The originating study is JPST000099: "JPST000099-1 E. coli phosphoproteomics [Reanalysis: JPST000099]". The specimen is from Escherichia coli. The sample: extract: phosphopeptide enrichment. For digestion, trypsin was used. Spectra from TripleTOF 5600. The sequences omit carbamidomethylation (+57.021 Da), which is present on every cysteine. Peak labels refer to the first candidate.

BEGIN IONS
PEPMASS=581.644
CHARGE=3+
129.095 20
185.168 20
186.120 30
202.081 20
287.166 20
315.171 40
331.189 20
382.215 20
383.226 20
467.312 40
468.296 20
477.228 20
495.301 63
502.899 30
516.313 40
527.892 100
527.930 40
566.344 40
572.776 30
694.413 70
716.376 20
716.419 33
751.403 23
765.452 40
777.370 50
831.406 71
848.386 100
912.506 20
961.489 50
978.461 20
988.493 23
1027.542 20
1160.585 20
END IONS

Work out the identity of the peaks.
y5 516.31; y8 +DAE 831.41; b4 382.22; b5 +I 495.30; b6 +A 566.34; b7 +Q 694.41; b8 +A 765.45; b8^2 383.23; b9 +F 912.51; b10 +D 1027.54; a5 467.31

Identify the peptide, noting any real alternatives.
* RGPAIAQAFDAEGKPSK [very high, 99%]

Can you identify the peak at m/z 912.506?
It is b9 at m/z 912.506: the first 9 residues (RGPAIAQAF), charge 1+.

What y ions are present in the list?
y5 and y8.

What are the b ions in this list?
b4, b5, b6, b7, b8, b9 and b10.